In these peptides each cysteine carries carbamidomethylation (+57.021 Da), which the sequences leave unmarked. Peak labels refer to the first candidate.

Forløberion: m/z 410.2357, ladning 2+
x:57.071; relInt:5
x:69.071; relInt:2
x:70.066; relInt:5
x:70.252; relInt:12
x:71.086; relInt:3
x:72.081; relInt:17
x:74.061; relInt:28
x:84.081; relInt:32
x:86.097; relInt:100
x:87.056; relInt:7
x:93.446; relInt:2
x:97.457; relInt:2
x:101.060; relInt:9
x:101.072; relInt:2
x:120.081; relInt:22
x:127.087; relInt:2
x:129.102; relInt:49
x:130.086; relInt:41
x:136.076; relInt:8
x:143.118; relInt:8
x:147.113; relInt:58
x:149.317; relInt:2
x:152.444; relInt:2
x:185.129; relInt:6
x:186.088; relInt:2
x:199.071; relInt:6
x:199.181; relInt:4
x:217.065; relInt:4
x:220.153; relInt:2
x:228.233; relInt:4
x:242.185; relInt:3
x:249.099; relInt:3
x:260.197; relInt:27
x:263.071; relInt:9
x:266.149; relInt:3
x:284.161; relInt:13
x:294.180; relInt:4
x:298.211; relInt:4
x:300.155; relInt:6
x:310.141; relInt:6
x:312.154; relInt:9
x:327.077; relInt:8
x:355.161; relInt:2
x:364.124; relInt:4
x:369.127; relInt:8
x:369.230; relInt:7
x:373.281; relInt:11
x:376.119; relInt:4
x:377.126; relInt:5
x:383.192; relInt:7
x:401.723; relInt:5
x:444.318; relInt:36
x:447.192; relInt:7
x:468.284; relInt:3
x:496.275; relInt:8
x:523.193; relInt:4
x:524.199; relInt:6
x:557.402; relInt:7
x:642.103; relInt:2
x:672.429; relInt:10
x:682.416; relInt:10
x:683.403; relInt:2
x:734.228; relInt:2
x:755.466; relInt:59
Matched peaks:
84.081,imm K-NH3
86.097,imm L/I
129.102,y1-H2O
130.086,y1-NH3
147.113,y1
185.129,internal IA
199.071,b2-CH4SO
242.185,y2-H2O
260.197,y2
263.071,b2
298.211,internal IAL
300.155,internal DIA
312.154,b3-CH4SO
373.281,y3
383.192,b4-CH4SO
401.723,parent-NH3++
444.318,y4
447.192,b4
496.275,b5-CH4SO
557.402,y5
672.429,y6
Best match: M[Oxidation]DIALLK (prob. 99%)
PTMs: oxidation on M1 | Theoretical neutral mass: 818.4572 Da | Precursor error: -0.4 ppm | Intensity explained: 58% | Bonds covered: 6 of 6 | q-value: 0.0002

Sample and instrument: The sample was prepared from Flavobacterium johnsoniae. Experimental condition: strain: CJ1827 (streptomycin-resistant derivative of ATCC 17061); material: cell lysate; medium: Casitone Yeast Extract (CYE); extract: anti-GFP co-immunoprecipitation after DSSO cross-linking. The proteins were cleaved with trypsin. Instrument | Q Exactive Plus. Fragment peaks have been charge-reduced to 1+ wherever their charge could be determined.